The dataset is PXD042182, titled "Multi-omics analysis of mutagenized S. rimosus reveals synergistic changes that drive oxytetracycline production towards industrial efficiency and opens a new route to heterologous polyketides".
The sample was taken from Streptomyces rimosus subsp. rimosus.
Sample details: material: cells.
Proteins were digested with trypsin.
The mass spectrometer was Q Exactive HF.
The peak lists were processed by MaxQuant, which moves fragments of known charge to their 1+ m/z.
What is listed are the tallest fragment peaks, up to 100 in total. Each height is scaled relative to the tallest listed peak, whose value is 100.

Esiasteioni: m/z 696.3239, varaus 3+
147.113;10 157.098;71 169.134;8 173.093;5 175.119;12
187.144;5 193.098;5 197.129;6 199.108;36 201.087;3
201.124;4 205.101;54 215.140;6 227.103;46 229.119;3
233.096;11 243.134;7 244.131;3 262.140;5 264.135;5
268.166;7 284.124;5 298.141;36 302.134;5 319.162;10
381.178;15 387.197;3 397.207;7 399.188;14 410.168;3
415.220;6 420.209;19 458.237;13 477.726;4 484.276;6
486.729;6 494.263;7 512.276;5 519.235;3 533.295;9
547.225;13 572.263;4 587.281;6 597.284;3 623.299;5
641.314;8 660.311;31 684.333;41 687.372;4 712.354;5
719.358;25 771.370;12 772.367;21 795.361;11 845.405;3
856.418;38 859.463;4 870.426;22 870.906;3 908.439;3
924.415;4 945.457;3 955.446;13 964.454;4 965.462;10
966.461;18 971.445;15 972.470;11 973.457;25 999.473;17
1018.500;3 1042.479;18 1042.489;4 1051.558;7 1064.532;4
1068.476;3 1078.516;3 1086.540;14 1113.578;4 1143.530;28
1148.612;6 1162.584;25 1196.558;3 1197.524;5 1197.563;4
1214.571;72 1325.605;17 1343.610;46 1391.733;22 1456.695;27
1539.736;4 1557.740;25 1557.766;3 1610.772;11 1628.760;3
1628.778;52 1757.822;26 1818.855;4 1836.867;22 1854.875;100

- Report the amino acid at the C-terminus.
  It is lysine (K).

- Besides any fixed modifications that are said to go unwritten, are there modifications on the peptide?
  No modifications to list.

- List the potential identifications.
  TMPEATLEATADHGEITGDK (99%)

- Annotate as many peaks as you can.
  1854.875 = y18, 1214.571 = y12, 205.101 = a2, 1628.778 = y16, 1343.610 = y13, 227.103 = int. PE, 856.418 = y8, 298.141 = int. PEA, 199.108 = int. PE-CO, 1143.530 = y11, 1456.695 = y14, 1757.822 = y17, 1557.740 = y15, 719.358 = y7, 1836.867 = y18-H2O, 420.209 = y4, 1042.479 = y10, 1325.605 = y13-H2O, 971.445 = y9, 399.188 = int. PEAT, 1610.772 = y16-H2O, 233.096 = b2, 319.162 = y3, 147.113 = y1, 533.295 = y5, 641.314 = int. PEATLE, 243.134 = int. LE, 215.140 = int. TL, 415.220 = int. EATL, 197.129 = int. TL-H2O, 512.276 = int. PEATL, 187.144 = int. TL-CO, 262.140 = y2, 173.093 = int. AT, 302.134 = y3-NH3, 1197.563 = y12-H2O iso1, 572.263 = y11²⁺, 1539.736 = y15-H2O, 870.906 = y17-NH3²⁺, 244.131 = y2-H2O, 1196.558 = y12-H2O, 201.087 = int. EA

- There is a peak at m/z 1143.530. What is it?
  The ion observed at m/z 1143.530 is y11. It represents the last 11 residues (TADHGEITGDK), charge 1+.

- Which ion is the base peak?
  The ion y18 accounts for m/z 1854.875: the last 18 residues (PEATLEATADHGEITGDK), charge 1+.

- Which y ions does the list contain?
  y1, y2, y3, y4, y5, y7, y8, y9, y10, y11, y12, y13, y14, y15, y16, y17 and y18.

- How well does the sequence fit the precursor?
  Referenced to the computed m/z of 696.3248, the error is -1.2 ppm.